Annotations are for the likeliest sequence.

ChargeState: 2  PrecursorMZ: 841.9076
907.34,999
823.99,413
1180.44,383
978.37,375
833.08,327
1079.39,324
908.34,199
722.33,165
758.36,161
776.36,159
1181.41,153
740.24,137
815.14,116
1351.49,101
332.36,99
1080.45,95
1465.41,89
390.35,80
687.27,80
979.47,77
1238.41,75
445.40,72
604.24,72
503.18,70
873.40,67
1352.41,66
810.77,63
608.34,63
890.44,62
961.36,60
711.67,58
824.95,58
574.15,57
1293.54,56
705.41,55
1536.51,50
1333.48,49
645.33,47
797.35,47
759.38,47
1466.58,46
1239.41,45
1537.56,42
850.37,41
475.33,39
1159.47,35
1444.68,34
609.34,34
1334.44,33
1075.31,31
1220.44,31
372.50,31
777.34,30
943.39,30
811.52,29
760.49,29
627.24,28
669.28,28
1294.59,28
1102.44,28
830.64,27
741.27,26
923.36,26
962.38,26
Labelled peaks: 332.36 (y3+), 608.34 (y5+), 722.33 (y6+), 850.37 (y7+), 907.34 (y8+), 978.37 (y9+), 1079.39 (y10+), 1180.44 (y11+), 1293.54 (y12+), 390.35 (b3+), 503.18 (b4+), 604.24 (b5+), 1075.31 (b10+), 1238.41 (b11+), 1351.49 (b12+), 1465.41 (b13+), 1536.51 (b14+), 890.44 (y8-NH3+), 687.27 (b6-H2O+), 758.36 (b7-H2O+), 815.14 (b8-H2O+), 943.39 (b9-H2O+), 1220.44 (b11-H2O+), 1333.48 (b12-H2O+), 776.36 (b7+ or y14++), 833.08 (prec-H2O++), 759.38 (b7-H2O+ M+1), 908.34 (y8+ M+1), 979.47 (y9+ M+1), 1080.45 (y10+ M+1), 1181.41 (y11+ M+1), 1239.41 (b11+ M+1), 1294.59 (y12+ M+1), 1352.41 (b12+ M+1), 1466.58 (b13+ M+1), 1537.56 (b14+ M+1)
First choice: MEEITTAGQNYINAK (confidence 99%)
Mods: none
Formula: C71H115N19O26S
Precursor mass error: +1.5 ppm
Bonds covered: 12 of 14
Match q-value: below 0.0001
Protein match: SH3 domain-containing protein (BEMITA_LOCUS3371, A0A9P0CBB6)
Taxon: Bemisia tabaci
Observed mass: 1681.801 Da
Order not shown by the fragments: M1-E3

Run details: Sample source (organism): Bemisia tabaci. The sample: material: whole adult insects; medium: cotton seedlings. Protein cleavage by trypsin. The instrument in this experiment was LTQ Orbitrap Velos. Fragment masses are of low resolution, good to about 0.5 m/z.